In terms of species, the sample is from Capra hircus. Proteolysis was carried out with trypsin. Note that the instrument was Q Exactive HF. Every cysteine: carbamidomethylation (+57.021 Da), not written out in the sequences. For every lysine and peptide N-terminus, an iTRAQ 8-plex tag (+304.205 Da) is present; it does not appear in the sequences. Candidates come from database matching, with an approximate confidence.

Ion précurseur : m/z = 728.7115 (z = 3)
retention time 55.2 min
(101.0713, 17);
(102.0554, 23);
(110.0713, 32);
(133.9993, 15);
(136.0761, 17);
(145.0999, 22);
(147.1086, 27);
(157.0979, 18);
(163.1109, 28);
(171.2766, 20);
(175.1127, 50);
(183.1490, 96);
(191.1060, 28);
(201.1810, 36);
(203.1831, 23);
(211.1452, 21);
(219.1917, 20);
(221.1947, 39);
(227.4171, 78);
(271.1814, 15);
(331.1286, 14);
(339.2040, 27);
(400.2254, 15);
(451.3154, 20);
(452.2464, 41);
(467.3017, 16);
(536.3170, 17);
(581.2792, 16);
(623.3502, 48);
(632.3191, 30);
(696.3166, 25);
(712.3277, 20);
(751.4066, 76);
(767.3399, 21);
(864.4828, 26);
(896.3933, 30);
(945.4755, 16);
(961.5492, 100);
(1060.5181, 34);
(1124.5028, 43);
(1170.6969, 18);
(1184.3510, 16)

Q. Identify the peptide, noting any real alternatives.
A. M[Oxidation]EN[Deamidated]AELDVPIQSIFTR
Confidence: 98%

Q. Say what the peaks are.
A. 536.3170 is y4, 623.3502 is y5, 751.4066 is y6, 864.4828 is y7, 961.5492 is y8, 452.2464 is b1, 581.2792 is b2, 696.3166 is b3, 767.3399 is b4, 896.3933 is b5, 1124.5028 is b7, 632.3191 is b3-CH4SO, 945.4755 is b6-CH4SO, 339.2040 is internal PIQ, 101.0713 is imm. Q, 102.0554 is imm. E

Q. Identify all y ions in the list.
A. y4, y5, y6, y7 and y8.

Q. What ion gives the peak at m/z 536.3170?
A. For m/z 536.3170, the assignment is y4: the last 4 residues (IFTR), charge 1+.

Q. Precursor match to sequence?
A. Calc. m/z 728.7102, error +1.8 ppm.